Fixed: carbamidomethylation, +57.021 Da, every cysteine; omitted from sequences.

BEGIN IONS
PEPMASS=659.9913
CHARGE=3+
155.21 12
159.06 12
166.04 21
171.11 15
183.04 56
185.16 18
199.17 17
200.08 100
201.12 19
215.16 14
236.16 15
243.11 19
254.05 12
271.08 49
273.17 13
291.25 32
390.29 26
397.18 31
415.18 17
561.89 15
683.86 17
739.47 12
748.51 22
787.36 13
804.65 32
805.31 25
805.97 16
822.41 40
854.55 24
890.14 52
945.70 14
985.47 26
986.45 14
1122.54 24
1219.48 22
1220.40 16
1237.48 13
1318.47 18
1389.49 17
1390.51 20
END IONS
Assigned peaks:
  155.21 y1
  183.04 b2-NH3
  200.08 b2
  243.11 a3
  254.05 b3-NH3
  271.08 b3
  273.17 y2-H2O
  291.25 y2
  390.29 y3
  561.89 y9++
  683.86 y11++
  739.47 y12-H2O++
  748.51 y12++
  804.65 y13++
  822.41 y7
  854.55 y14++
  890.14 y15++
  985.47 y8
  986.45 y8 M+1
  1122.54 y9
  1237.48 y10
Hits:
1. AQAVLEEDHYGMEDVK(+8)K(+8), confident
Modified residues: a heavy SILAC label on K16 and a heavy SILAC label on K17; Calculated mass: 1976.9484 Da; Error: +1.8 ppm; Share of listed intensity explained: 64%; Backbone bonds with an ion: 12 of 16; Species: Homo sapiens

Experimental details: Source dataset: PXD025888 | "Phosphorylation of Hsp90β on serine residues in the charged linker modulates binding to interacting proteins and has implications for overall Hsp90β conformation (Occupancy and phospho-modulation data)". Sampled organism(s): Homo sapiens. Instrument: Orbitrap Fusion. Fragments were measured at unit resolution, so match them within 0.5 m/z.